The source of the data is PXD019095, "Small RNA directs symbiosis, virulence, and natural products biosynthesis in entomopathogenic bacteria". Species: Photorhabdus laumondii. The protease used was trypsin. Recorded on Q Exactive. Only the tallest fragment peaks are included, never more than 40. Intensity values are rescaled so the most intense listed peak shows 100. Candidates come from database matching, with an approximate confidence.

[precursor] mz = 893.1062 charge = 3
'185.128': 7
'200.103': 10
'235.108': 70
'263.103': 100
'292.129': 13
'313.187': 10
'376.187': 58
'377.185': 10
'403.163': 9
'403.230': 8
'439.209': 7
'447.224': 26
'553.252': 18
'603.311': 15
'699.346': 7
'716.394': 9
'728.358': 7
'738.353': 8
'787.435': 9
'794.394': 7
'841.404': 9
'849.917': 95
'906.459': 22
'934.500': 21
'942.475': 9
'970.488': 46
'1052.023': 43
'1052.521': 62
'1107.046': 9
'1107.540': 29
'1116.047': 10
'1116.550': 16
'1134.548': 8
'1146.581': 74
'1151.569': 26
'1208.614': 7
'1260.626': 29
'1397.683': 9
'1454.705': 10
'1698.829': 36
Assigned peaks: 403.230 y3 +IDR, 603.311 y5 +AE, 716.394 y6 +I, 787.435 y7 +A, 934.500 y8 +F, 1146.581 y10 +PD, 1260.626 y11 +N, 1397.683 y12 +H, 699.346 y12 2+, 1454.705 y13 +G, 1698.829 y15 +PF, 849.917 y15 2+, 906.459 y16 2+ +L, 970.488 y18 2+ +GA, 1052.023 y19 2+ +Y, 1116.047 y20 2+ +Q, 1151.569 y21 2+ +A, 263.103 b2 +DF, 376.187 b3 +L, 447.224 b4 +A, 738.353 b6 +QY, 841.404 y15-NH3 2+, 1107.046 y20-H2O 2+, 1107.540 y20-NH3 2+, 235.108 a2, 185.128 internal LA, 200.103 internal AQ, 292.129 internal QY, 313.187 internal LAQ, 439.209 internal PFGH, 553.252 internal PFGHN, 377.185 b3 M+1, 1052.521 y19 2+ M+1, 1116.550 y20 2+ M+1
Possible peptides:
* DFLAQYGALPFGHNPDFAIAEIDR (prob. 0.99)
Formula: C124H177N31O36
Monoisotopic mass: 2676.2973 Da
Precursor error: -0.2 ppm
Intensity explained: 95%
Cleavages seen: 16 of 23
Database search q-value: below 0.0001
Protein's organism: Photorhabdus laumondii
Order not fixed by the main ion series: D1-F2, G7-A8, P10-F11, P15-D16, A20-E21, I22-R24